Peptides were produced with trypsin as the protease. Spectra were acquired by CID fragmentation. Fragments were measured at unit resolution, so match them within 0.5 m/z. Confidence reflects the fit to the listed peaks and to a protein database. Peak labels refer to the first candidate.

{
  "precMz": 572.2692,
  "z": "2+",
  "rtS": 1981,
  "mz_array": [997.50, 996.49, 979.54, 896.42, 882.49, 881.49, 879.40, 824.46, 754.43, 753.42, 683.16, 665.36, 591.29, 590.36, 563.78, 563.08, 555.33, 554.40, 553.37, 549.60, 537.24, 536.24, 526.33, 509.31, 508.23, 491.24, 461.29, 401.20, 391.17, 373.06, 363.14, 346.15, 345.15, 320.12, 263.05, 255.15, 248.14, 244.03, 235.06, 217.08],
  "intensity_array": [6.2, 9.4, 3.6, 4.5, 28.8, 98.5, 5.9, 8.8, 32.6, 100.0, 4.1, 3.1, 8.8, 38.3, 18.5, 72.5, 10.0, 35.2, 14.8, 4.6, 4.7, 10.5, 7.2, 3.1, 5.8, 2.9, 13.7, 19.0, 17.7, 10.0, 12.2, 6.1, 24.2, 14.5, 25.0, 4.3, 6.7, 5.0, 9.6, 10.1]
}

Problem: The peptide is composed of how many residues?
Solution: Its length is 10 residues.

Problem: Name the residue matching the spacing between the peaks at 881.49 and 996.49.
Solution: Peak-to-peak difference 115.00; matches aspartate (D), residue mass 115.03.

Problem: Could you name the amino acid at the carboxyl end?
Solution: That is lysine (K).

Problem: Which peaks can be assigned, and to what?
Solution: 248.14 [y2 +TK], 461.29 [y4 +NV], 590.36 [y5 +E], 753.42 [y6 +Y], 824.46 [y7 +A], 881.49 [y8 +G], 996.49 [y9 +D], 263.05 [b2 +FD], 320.12 [b3 +G], 391.17 [b4 +A], 554.40 [b5 +Y], 683.16 [b6 +E], 896.42 [b8 +NV], 997.50 [b9 +T], 373.06 [b4-18], 536.24 [b5-18], 665.36 [b6-18], 879.40 [b8-17], 235.06 [a2], 363.14 [a4], 526.33 [a5], 563.08 [parent-18(2+)], 555.33 [b5 iso1], 591.29 [y5 iso1], 754.43 [y6 iso1], 882.49 [y8 iso1]

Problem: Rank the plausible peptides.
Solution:
1) FDGAYENVTK [confident]

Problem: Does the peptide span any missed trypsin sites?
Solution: Missed cleavages: none.

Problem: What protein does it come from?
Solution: Uncharacterized protein (SAMN02745229_00017, A0A1M5PKH6, Butyrivibrio fibrisolvens), residues 335 to 344.

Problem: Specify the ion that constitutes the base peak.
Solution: The ion at m/z 753.42 is y6, corresponding to the last 6 residues (YENVTK), charge 1+.

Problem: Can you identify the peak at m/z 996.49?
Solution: m/z 996.49 = y9; the last 9 residues (DGAYENVTK), charge 1+.